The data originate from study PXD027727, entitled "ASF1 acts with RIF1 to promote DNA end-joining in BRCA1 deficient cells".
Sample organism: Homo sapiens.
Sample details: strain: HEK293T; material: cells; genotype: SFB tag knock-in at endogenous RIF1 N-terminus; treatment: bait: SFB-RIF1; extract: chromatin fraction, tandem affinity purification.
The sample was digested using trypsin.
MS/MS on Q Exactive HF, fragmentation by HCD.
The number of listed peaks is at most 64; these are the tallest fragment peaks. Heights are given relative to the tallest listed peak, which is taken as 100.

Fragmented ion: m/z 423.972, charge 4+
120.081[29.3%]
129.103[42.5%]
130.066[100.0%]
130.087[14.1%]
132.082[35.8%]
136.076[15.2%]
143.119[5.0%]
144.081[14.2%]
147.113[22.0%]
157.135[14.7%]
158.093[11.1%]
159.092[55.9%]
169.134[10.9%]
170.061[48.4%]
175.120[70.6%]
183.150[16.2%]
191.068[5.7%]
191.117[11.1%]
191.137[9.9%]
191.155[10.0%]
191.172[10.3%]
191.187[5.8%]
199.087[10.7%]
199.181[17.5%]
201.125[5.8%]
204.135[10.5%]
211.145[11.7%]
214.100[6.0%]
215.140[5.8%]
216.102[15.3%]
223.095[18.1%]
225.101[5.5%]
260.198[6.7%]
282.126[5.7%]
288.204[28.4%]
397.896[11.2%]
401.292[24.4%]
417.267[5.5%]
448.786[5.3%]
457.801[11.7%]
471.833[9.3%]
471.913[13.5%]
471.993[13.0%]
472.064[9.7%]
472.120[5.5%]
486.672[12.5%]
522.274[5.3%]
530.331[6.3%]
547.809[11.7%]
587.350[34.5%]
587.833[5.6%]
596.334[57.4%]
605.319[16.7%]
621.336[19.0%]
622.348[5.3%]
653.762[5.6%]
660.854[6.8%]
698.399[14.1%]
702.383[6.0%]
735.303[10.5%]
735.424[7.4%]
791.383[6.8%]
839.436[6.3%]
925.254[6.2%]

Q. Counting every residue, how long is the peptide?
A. It contains 13 residues.

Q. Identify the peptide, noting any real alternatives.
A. WWEPVRHDGELLR
Estimated confidence: 99%
Not ruled out: none in contention

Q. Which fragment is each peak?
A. 158.093: y(1)-17, 159.092: W immonium, 175.120: y(1), 288.204: y(2), 397.896: y(10)(3+), 401.292: y(3), 530.331: y(4), 547.809: y(9)(2+), 587.350: y(5), 596.334: y(10)(2+), 605.319: internal PVRHD, 660.854: y(11)(2+), 702.383: y(6), 839.436: y(7)